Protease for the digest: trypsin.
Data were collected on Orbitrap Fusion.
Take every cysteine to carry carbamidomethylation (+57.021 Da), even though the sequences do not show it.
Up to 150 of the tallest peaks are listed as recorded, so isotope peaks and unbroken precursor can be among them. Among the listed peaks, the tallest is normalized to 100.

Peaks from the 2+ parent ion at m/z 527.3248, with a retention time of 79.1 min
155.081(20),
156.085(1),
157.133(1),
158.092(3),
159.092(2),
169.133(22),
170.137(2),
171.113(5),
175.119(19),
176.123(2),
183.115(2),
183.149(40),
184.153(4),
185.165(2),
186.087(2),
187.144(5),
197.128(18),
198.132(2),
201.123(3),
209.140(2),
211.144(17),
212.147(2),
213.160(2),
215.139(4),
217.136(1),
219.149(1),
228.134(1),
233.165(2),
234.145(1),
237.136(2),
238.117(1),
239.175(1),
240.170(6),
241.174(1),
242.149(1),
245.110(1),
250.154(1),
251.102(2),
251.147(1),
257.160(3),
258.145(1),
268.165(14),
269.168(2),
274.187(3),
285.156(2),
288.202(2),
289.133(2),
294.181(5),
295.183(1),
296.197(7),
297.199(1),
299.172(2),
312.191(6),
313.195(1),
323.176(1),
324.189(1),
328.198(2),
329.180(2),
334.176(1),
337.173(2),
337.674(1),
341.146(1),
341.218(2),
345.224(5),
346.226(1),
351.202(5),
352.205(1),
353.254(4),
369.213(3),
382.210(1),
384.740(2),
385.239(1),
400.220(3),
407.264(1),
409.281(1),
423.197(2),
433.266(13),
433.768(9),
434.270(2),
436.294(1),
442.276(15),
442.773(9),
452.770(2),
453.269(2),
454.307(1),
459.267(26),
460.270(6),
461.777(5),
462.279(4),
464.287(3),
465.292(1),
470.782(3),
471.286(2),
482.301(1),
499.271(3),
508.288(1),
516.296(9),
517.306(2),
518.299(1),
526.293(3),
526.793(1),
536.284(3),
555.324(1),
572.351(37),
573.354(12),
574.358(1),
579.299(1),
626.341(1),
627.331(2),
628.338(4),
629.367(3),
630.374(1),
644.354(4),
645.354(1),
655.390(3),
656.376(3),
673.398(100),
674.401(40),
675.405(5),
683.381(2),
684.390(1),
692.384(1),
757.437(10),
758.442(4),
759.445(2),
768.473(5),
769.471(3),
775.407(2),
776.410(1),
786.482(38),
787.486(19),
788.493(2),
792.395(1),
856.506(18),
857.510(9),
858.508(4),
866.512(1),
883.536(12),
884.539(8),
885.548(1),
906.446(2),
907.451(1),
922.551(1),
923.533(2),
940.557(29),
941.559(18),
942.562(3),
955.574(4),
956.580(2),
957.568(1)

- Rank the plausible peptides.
  IGPLTINAVR
Certainty: 99%

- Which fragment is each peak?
  175.119: y1; 274.187: y2; 345.224: y3; 459.267: y4; 572.351: y5; 673.398: y6; 786.482: y7; 883.536: y8; 442.276: y8²⁺; 940.557: y9; 470.782: y9²⁺; 171.113: b2; 268.165: b3; 482.301: b5; 158.092: y1-NH3; 257.160: y2-NH3; 328.198: y3-NH3; 555.324: y5-NH3; 655.390: y6-H2O; 656.376: y6-NH3; 768.473: y7-H2O; 384.740: y7-H2O²⁺; 866.512: y8-NH3; 433.266: y8-H2O²⁺; 922.551: y9-H2O; 923.533: y9-NH3; 461.777: y9-H2O²⁺; 250.154: b3-H2O; 464.287: b5-H2O; 240.170: a3; 155.081: internal GP; 183.149: internal PL-CO; 186.087: internal NA; 187.144: internal LT-CO; 197.128: internal LT-H2O; 211.144: internal PL; 215.139: internal LT; 228.134: internal IN; 285.156: internal NAV; 294.181: internal PLT-H2O; 299.172: internal INA; 312.191: internal PLT; 329.180: internal TIN; 369.213: internal GPLT; 400.220: internal TINA; 156.085: internal GP 13C; 176.123: y1 13C; 184.153: internal PL-CO 13C; 198.132: internal LT-H2O 13C; 212.147: internal PL 13C; 241.174: a3 13C; 269.168: b3 13C; 295.183: internal PLT-H2O 13C; 313.195: internal PLT 13C; 346.226: y3 13C; 385.239: y7-H2O²⁺ 13C; 433.768: y8-H2O²⁺ 13C; 434.270: y8-H2O²⁺ 13C2; 460.270: y4 13C; 462.279: y9-H2O²⁺ 13C; 465.292: b5-H2O 13C; 471.286: y9²⁺ 13C; 573.354: y5 13C; 574.358: y5 13C2; 674.401: y6 13C; 675.405: y6 13C2; 769.471: y7-H2O 13C; 787.486: y7 13C; 788.493: y7 13C2; 884.539: y8 13C; 885.548: y8 13C2; 941.559: y9 13C; 942.562: y9 13C2